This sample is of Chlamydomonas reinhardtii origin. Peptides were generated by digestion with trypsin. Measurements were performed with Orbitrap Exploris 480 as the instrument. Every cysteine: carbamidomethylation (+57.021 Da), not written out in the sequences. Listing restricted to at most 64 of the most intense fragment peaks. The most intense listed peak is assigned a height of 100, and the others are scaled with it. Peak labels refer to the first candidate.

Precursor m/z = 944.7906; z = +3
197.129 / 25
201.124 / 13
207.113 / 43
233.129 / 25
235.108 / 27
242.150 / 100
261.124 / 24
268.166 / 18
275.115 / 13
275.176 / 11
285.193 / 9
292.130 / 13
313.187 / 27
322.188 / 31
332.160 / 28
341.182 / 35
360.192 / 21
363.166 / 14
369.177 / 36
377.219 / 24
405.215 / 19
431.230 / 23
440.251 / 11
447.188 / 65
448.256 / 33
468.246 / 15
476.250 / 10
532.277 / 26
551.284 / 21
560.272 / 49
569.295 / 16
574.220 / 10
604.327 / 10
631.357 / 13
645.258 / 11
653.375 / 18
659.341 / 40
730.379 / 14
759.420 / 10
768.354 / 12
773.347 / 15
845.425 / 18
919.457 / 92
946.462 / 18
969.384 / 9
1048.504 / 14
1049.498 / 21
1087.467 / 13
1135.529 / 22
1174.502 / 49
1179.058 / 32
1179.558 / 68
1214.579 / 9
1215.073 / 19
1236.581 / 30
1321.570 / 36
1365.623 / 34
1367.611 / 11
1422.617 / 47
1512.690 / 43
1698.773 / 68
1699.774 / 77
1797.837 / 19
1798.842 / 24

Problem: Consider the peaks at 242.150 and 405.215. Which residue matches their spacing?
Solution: The two peaks differ by 163.065; this matches tyrosine (Y), residue mass 163.063.

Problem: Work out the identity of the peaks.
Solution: 242.150 (b3), 332.160 (YAP internal), 377.219 (a4), 405.215 (b4), 447.188 (PYAD internal), 448.256 (a5), 476.250 (b5), 560.272 (PYADL internal), 574.220 (PSMEE internal), 604.327 (y5), 645.258 (PSMEEA internal), 659.341 (PYADLV internal), 919.457 (y8), 1048.504 (y9), 1135.529 (y10), 1179.058 (y20++), 1179.558 (y20++ isotope), 1214.579 (y21++), 1215.073 (y21++ isotope), 1236.581 (y11), 1365.623 (y12), 1512.690 (y13), 1698.773 (y14), 1699.774 (y14 isotope), 1797.837 (y15), 1798.842 (y15 isotope)

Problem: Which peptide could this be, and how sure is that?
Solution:
  GLAYAPYADLVWFETSEPSMEEAKK 99%